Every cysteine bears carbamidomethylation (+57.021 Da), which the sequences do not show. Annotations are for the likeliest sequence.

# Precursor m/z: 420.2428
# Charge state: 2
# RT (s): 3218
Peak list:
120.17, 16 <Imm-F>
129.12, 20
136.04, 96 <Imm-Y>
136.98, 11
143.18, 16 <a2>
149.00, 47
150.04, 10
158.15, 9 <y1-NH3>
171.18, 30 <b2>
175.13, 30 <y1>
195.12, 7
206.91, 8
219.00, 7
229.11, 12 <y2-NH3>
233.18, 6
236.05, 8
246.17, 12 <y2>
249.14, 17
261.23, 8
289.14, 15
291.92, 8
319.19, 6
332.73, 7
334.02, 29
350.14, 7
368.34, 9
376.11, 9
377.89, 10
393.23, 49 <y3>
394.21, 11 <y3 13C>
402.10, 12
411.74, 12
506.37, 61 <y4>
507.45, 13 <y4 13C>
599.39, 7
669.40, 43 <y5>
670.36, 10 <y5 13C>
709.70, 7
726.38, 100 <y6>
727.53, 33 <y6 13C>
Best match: IGYLFAR
Est. probability: 99%
Modified residues: none | Formula: C41H62N10O9 | Share of listed intensity explained: 65% | Bond coverage: 6 of 6 | Organism: Methylorubrum extorquens | Neutral mass: 838.471 Da | Residues whose order the peaks leave open: none

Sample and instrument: The material is from Methylorubrum extorquens PA1. Experimental condition: strain: PA1; material: bacterial cells; setting: in planta (Arabidopsis thaliana phyllosphere). The protein sample was treated with trypsin for digestion. Fragmentation by HCD; spectra measured on Orbitrap Fusion. MS2 resolution: low (0.5 m/z tolerance).